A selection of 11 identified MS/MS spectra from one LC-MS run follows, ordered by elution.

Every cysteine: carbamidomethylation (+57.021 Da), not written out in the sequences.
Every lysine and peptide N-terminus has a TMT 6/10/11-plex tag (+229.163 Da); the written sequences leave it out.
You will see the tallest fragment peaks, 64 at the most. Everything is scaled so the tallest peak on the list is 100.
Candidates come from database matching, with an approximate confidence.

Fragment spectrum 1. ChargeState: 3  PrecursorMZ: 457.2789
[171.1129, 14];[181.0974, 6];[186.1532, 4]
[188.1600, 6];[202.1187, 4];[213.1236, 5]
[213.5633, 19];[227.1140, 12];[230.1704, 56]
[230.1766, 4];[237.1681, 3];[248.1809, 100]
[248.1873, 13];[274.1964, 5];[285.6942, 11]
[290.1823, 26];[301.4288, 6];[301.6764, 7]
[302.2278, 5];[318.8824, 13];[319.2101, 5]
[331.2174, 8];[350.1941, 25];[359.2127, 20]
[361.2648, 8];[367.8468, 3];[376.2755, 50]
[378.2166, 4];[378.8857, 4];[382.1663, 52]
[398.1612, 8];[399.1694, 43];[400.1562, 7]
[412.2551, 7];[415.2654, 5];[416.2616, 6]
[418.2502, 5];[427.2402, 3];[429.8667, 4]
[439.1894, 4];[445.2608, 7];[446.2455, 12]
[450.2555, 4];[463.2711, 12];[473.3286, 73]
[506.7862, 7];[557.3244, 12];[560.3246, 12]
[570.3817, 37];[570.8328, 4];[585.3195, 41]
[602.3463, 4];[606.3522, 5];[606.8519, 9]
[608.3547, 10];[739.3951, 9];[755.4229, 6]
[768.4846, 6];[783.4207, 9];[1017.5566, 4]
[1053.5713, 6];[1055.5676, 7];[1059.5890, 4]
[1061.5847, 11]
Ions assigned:
m/z 376.2755: y1 +K
m/z 473.3286: y2 +P
m/z 237.1681: y2++
m/z 570.3817: y3 +P
m/z 285.6942: y3++
m/z 768.4846: y5 +PT
m/z 359.2127: b1 +E
m/z 446.2455: b2 +S
m/z 602.3463: b3 +R
m/z 301.6764: b3++
m/z 585.3195: b3-NH3
m/z 783.4207: b5-NH3
m/z 331.2174: a1
m/z 418.2502: a2
m/z 230.1704: intact tag
Peptide: ESRPTPPK
Reliability: firm
Formula: C55[13C]8H106N14[15N]2O17
Calculated mass: 1368.8131 Da
Explained intensity: 38%

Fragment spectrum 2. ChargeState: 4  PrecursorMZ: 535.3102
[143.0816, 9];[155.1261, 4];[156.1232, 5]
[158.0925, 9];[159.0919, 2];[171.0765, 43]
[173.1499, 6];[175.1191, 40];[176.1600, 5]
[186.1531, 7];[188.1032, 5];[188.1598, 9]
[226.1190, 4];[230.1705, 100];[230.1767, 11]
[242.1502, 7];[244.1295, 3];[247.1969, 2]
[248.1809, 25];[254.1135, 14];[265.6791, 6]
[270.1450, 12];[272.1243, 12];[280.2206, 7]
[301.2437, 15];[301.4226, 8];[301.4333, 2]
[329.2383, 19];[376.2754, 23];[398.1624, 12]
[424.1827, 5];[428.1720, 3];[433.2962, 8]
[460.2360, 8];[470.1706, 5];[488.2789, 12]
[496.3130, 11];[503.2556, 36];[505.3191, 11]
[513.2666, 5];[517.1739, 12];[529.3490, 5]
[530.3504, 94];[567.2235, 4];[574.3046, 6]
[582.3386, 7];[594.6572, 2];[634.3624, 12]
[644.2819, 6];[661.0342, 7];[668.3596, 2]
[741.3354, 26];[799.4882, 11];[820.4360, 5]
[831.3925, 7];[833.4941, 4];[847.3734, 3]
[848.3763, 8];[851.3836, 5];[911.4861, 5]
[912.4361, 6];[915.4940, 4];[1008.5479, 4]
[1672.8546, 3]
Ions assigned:
m/z 376.2754: y1 +K
m/z 505.3191: y2 +E
m/z 634.3624: y3 +E
m/z 496.3130: y4++ +K
m/z 582.3386: y6++ +GD
m/z 668.3596: y8++ +GD
m/z 488.2789: b5++
m/z 574.3046: b7++ +GD
m/z 230.1705: intact tag
Peptide: KSEGDGDKEEK
Reliability: good
Formula: C80[13C]16H160N18[15N]4O31
Calculated mass: 2137.2038 Da
Explained intensity: 24%
Protein match: Serrate RNA effector molecule homolog (Srrt, Q99MR6)

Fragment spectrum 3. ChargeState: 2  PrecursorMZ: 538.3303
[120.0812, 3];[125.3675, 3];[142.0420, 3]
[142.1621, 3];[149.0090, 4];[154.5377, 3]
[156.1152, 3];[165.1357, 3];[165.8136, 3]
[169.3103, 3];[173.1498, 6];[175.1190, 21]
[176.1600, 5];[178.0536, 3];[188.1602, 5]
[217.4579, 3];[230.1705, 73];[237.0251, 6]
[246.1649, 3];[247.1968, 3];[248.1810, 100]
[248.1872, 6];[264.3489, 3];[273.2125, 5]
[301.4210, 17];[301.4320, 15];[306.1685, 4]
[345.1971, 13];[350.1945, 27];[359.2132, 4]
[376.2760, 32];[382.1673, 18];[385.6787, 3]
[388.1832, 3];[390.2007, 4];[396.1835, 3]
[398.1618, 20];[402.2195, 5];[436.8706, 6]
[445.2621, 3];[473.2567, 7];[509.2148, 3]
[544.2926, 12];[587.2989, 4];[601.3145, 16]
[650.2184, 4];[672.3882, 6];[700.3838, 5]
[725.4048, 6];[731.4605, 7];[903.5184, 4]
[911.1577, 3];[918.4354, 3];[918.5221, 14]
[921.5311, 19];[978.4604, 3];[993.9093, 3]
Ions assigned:
m/z 376.2760: y1 +K
m/z 731.4605: y6
m/z 345.1971: b1 +D
m/z 402.2195: b2 +G
m/z 473.2567: b3 +A
m/z 544.2926: b4 +A
m/z 601.3145: b5 +G
m/z 700.3838: b6 +V
m/z 445.2621: a3
m/z 672.3882: a6
m/z 230.1705: intact tag
Peptide: DGAAGVK
Reliability: firm
Formula: C41[13C]8H84N10[15N]2O14
Calculated mass: 1074.6439 Da
Explained intensity: 31%
Protein match: Collagen alpha-1(II) chain (Col2a1, P28481)

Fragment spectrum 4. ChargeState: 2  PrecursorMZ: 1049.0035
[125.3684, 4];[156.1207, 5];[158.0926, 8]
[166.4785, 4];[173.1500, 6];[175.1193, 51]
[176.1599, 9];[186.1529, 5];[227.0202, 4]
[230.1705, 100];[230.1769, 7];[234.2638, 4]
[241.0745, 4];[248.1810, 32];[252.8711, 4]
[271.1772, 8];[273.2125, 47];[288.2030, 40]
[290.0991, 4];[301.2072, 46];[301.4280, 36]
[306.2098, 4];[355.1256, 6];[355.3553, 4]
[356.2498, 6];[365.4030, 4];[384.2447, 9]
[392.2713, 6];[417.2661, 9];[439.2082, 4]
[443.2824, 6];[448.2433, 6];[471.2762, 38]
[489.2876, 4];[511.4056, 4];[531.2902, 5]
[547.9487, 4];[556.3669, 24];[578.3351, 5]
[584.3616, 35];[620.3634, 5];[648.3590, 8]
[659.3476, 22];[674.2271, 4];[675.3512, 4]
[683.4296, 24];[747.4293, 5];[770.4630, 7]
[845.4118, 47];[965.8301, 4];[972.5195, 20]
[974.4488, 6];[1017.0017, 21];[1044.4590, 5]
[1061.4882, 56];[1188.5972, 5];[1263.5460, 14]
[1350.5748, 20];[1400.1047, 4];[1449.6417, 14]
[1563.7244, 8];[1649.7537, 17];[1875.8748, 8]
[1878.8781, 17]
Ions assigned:
m/z 175.1193: y1 +R
m/z 288.2030: y2 +L
m/z 531.2902: y4 +NE
m/z 659.3476: y5 +Q
m/z 845.4118: y7 +GE
m/z 974.4488: y8 +E
m/z 1061.4882: y9 +S
m/z 1263.5460: y11 +SD
m/z 1350.5748: y12 +S
m/z 1449.6417: y13 +V
m/z 1649.7537: y15 +SL
m/z 301.2072: b1 +A
m/z 448.2433: b2 +M[+15.9949]
m/z 648.3590: b4 +SL
m/z 747.4293: b5 +V
m/z 158.0926: y1-NH3
m/z 271.1772: y2-NH3
m/z 1044.4590: y9-NH3
m/z 384.2447: b2-CH4SO
m/z 471.2762: b3-CH4SO
m/z 584.3616: b4-CH4SO
m/z 683.4296: b5-CH4SO
m/z 770.4630: b6-CH4SO
m/z 972.5195: b8-CH4SO
m/z 1188.5972: b10-CH4SO
m/z 273.2125: a1
m/z 620.3634: a4
m/z 1017.0017: parent-CH4SO++
m/z 290.0991: int SSD
m/z 230.1705: intact tag
Peptide: AM[+15.9949]SLVSSDSEGEQNELR
Reliability: firm
Formula: C81[13C]4H142N23[15N]O35S
Calculated mass: 2095.9895 Da
Explained intensity: 72%
Protein match: Inositol 1,4,5-trisphosphate-gated calcium channel ITPR1 (Itpr1, P11881)

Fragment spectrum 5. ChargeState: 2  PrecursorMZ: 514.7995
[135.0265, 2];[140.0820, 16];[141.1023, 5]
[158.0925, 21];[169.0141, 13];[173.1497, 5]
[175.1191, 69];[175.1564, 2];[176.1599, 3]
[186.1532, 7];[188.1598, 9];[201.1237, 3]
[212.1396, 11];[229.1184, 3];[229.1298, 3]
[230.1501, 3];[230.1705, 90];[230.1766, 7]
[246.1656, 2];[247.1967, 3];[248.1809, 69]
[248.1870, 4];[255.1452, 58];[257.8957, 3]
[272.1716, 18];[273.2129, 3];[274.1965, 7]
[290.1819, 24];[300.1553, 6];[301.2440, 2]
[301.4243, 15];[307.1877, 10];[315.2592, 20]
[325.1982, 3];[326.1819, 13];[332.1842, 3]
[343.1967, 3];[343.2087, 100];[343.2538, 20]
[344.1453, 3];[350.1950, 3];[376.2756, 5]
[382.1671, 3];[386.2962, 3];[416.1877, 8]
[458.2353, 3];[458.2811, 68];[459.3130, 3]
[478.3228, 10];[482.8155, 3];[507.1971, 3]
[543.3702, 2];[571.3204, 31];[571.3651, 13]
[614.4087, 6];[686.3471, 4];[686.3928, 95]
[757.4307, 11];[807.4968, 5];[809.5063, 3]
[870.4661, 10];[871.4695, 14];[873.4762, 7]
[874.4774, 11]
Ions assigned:
m/z 175.1191: y1 +R
m/z 272.1716: y2 +P
m/z 343.2087: y3 +A
m/z 458.2353: y4 +D
m/z 571.3204: y5 +I
m/z 686.3471: y6 +D
m/z 343.2538: b1 +L
m/z 458.2811: b2 +D
m/z 571.3651: b3 +I
m/z 686.3928: b4 +D
m/z 757.4307: b5 +A
m/z 158.0925: y1-NH3
m/z 255.1452: y2-NH3
m/z 325.1982: y3-H2O
m/z 326.1819: y3-NH3
m/z 315.2592: a1
m/z 543.3702: a3
m/z 201.1237: int DI-CO
m/z 229.1184: int DI
m/z 300.1553: int IDA
m/z 344.1453: int DID
m/z 230.1705: intact tag
Peptide: LDIDAPR
Reliability: firm
Formula: C42[13C]4H78N11[15N]O14
Calculated mass: 1027.5865 Da
Explained intensity: 66%
Protein match: SEC14-like protein 1 (Sec14l1, A8Y5H7)

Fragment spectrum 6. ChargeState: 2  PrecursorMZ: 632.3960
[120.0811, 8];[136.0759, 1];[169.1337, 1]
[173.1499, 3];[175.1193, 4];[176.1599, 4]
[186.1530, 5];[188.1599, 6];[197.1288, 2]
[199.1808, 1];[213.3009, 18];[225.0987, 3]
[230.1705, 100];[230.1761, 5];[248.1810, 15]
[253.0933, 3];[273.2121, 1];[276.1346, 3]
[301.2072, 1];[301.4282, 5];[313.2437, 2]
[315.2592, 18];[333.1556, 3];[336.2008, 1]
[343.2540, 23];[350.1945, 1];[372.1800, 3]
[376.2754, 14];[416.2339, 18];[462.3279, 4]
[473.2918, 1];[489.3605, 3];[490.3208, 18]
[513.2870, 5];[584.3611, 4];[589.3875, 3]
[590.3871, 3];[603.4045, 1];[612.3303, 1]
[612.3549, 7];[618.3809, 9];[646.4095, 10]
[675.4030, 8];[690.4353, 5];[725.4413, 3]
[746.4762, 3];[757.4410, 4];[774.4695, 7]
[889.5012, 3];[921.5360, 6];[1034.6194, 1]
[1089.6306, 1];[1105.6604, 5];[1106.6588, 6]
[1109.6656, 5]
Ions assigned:
m/z 376.2754: y1 +K
m/z 589.3875: y3 +VN
m/z 646.4095: y4 +G
m/z 921.5360: y6 +FQ
m/z 343.2540: b1 +L
m/z 490.3208: b2 +F
m/z 618.3809: b3 +Q
m/z 675.4030: b4 +G
m/z 774.4695: b5 +V
m/z 473.2918: y2-NH3
m/z 757.4410: b5-NH3
m/z 315.2592: a1
m/z 462.3279: a2
m/z 590.3871: a3
m/z 746.4762: a5
m/z 333.1556: int FQG
m/z 120.0811: imm(F)
m/z 230.1705: intact tag
Peptide: LFQGVNK
Reliability: firm
Formula: C53[13C]8H100N12[15N]2O14
Calculated mass: 1262.7753 Da
Explained intensity: 61%
Protein match: GRB10-interacting GYF protein 2 (Gigyf2, Q6Y7W8)

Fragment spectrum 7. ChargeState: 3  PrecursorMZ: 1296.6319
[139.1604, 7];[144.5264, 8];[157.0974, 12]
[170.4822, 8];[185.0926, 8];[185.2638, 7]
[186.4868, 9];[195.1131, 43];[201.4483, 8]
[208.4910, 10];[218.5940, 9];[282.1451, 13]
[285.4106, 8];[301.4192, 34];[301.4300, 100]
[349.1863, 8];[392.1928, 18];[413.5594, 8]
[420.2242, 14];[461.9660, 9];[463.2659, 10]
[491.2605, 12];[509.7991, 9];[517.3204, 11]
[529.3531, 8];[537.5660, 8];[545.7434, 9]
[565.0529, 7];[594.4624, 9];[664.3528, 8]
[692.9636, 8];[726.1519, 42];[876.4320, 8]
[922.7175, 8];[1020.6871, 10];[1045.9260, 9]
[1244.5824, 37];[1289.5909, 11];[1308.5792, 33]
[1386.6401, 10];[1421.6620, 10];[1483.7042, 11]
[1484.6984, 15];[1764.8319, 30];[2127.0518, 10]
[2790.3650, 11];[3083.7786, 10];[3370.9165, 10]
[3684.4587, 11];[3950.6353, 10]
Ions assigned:
m/z 1289.5909: y11
m/z 1386.6401: y12 +P
m/z 1483.7042: y13 +P
m/z 1764.8319: y16 +PPS
m/z 517.3204: b3 +SLS
m/z 664.3528: b4 +M[+15.9949]
m/z 876.4320: b6 +PD
m/z 1308.5792: b10
m/z 1421.6620: b11 +I
m/z 1244.5824: b10-CH4SO
m/z 1484.6984: y13 M+1
Peptide: SLSM[+15.9949]PDTSEDIPPPPQSVPPSPPPPSPTTYNCPR
Reliability: good
Formula: C167[13C]4H264N41[15N]O57S2
Calculated mass: 3886.8596 Da
Explained intensity: 25%
Protein match: SH3 and multiple ankyrin repeat domains protein 2 (Shank2, Q80Z38)

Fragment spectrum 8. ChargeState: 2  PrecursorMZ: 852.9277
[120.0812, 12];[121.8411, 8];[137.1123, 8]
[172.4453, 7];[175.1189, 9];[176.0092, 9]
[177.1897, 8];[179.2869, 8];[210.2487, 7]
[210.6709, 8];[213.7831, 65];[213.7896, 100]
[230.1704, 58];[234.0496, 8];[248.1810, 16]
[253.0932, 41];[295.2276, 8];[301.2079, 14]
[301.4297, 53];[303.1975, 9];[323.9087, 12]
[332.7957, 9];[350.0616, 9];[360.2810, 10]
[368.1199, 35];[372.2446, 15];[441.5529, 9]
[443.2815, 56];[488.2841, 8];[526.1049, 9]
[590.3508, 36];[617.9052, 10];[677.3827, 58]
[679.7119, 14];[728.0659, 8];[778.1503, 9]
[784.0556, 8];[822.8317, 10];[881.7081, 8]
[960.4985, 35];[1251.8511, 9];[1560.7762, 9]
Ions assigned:
m/z 301.2079: b1 +A
m/z 372.2446: b2 +A
m/z 443.2815: b3 +A
m/z 590.3508: b4 +F
m/z 677.3827: b5 +S
m/z 960.4985: b8 +PAD
m/z 368.1199: int DHD
m/z 120.0812: imm(F)
m/z 230.1704: intact tag
Peptide: AAAFSPADHDDFVI
Reliability: good
Formula: C75[13C]4H114N17[15N]O24
Calculated mass: 1703.8358 Da
Explained intensity: 38%
Protein match: SH3 domain-binding protein 4 (Sh3bp4, Q921I6)

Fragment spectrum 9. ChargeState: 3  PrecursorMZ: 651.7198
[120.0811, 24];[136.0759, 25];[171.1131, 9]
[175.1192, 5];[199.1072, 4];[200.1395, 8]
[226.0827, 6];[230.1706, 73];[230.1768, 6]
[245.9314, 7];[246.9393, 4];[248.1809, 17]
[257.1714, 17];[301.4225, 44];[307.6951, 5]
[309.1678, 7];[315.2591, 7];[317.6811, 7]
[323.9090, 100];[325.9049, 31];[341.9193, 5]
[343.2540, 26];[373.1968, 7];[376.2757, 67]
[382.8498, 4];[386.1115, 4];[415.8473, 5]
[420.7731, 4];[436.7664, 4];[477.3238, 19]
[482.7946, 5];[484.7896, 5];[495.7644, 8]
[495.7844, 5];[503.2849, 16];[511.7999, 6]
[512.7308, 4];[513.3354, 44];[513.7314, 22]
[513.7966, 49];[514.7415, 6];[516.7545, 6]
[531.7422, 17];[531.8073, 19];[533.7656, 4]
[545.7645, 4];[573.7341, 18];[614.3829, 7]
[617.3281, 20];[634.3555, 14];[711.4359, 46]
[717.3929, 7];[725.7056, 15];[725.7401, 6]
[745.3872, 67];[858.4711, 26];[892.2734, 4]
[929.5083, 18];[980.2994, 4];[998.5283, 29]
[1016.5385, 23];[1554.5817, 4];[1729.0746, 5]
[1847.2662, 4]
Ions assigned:
m/z 376.2757: y1 +K
m/z 513.3354: y2 +H
m/z 257.1714: y2++
m/z 614.3829: y3 +T
m/z 307.6951: y3++
m/z 711.4359: y4 +P
m/z 343.2540: b1 +L
m/z 503.2849: b2 +C
m/z 617.3281: b3 +N
m/z 745.3872: b4 +Q
m/z 858.4711: b5 +I
m/z 929.5083: b6 +A
m/z 1016.5385: b7 +S
m/z 998.5283: b7-H2O
m/z 315.2591: a1
m/z 717.3929: a4
m/z 230.1706: intact tag
Peptide: LCNQIASLLPTHK
Reliability: firm
Formula: C81[13C]8H151N21[15N]2O23S
Calculated mass: 1952.1283 Da
Explained intensity: 46%
Protein match: Sacsin (Sacs, Q9JLC8)

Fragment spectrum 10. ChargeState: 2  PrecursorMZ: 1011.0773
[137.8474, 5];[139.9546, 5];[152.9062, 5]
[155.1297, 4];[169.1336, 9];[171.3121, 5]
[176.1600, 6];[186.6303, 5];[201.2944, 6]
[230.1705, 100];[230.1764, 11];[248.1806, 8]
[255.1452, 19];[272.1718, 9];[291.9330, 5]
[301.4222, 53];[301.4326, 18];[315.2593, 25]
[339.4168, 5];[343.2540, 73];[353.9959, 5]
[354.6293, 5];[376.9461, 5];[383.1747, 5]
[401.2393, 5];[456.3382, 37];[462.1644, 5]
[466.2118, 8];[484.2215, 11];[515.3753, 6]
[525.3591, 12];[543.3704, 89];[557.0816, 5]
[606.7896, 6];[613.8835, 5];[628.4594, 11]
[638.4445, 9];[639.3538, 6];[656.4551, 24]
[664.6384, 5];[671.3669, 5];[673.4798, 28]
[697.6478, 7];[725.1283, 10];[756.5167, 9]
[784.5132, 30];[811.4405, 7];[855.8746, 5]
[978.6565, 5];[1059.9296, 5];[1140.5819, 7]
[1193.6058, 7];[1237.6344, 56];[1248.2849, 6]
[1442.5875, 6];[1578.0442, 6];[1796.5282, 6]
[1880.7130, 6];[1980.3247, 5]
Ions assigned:
m/z 272.1718: y2 +PR
m/z 1140.5819: y11
m/z 1237.6344: y12 +P
m/z 343.2540: b1 +L
m/z 456.3382: b2 +L
m/z 543.3704: b3 +S
m/z 656.4551: b4 +L
m/z 784.5132: b5 +Q
m/z 255.1452: y2-NH3
m/z 639.3538: y6-H2O
m/z 525.3591: b3-H2O
m/z 638.4445: b4-H2O
m/z 315.2593: a1
m/z 515.3753: a3
m/z 628.4594: a4
m/z 756.5167: a5
m/z 383.1747: int PPGM
m/z 484.2215: int PPGMT
m/z 230.1705: intact tag
Peptide: LLSLQPPGMTPVSQAPR
Reliability: good
Formula: C87[13C]4H154N23[15N]O25S
Calculated mass: 2020.1342 Da
Explained intensity: 63%
Protein match: Coronin-7 (Coro7, Q9D2V7)

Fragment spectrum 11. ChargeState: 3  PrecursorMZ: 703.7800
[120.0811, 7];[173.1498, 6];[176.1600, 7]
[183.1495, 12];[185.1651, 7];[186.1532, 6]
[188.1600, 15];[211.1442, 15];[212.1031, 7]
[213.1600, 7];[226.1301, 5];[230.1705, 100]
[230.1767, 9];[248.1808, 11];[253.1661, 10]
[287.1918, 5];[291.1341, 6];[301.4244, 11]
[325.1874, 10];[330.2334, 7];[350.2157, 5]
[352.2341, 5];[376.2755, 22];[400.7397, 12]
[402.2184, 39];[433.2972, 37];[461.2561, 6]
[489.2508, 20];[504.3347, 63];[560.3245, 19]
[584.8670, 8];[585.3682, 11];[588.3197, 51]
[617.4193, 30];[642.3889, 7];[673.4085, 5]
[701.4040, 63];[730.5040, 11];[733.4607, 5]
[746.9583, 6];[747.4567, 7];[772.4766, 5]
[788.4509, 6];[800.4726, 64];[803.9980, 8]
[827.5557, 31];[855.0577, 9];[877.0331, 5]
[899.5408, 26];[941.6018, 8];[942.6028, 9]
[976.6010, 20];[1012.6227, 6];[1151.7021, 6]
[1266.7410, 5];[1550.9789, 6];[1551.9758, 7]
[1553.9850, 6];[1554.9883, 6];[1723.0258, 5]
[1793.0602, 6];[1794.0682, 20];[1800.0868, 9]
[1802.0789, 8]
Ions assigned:
m/z 376.2755: y1 +K
m/z 433.2972: y2 +G
m/z 504.3347: y3 +A
m/z 617.4193: y4 +I
m/z 730.5040: y5 +L
m/z 827.5557: y6 +P
m/z 941.6018: y7 +N
m/z 287.1918: b1 +G
m/z 402.2184: b2 +D
m/z 489.2508: b3 +S
m/z 588.3197: b4 +V
m/z 701.4040: b5 +I
m/z 800.4726: b6 +V
m/z 899.5408: b7 +V
m/z 1012.6227: b8 +L
m/z 584.8670: b9++ +R
m/z 746.9583: b12++ +NPL
m/z 1151.7021: b9-NH3
m/z 461.2561: a3
m/z 560.3245: a4
m/z 673.4085: a5
m/z 772.4766: a6
m/z 183.1495: int PL-CO
m/z 185.1651: int VI-CO
m/z 211.1442: int PL
m/z 212.1031: int NP
m/z 213.1600: int VI
m/z 325.1874: int NPL
m/z 230.1705: intact tag
m/z 585.3682: b9++ M+1
m/z 747.4567: b12++ M+1
m/z 942.6028: y7 M+1
Peptide: GDSVIVVLRNPLIAGK
Reliability: firm
Formula: C90[13C]8H171N23[15N]2O25
Calculated mass: 2108.3087 Da
Explained intensity: 73%
Protein match: Small nuclear ribonucleoprotein Sm D2 (Snrpd2, P62317)

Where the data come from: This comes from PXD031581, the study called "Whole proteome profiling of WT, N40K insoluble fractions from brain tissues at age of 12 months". organism=Mus musculus. Insoluble proteome of hippocampus from 12-month-old wild-type and N40K transgenic mice (splicing-related Alzheimer's disease model) was profiled to find protein changes in insoluble fractions. Samples were TMT-multiplexed and fractionated by basic pH reverse-phase chromatography before LC-MS/MS. The sample: run type: fraction series; material: hippocampus; time: 12 months of age; extract: RIPA-insoluble fraction (8 M urea, 2% SDS); tmt mix: wild type and N40K transgenic; fraction: 35. The peptides result from digestion with trypsin. Mass spectrometer: Q Exactive HF. Fragmentation method: HCD.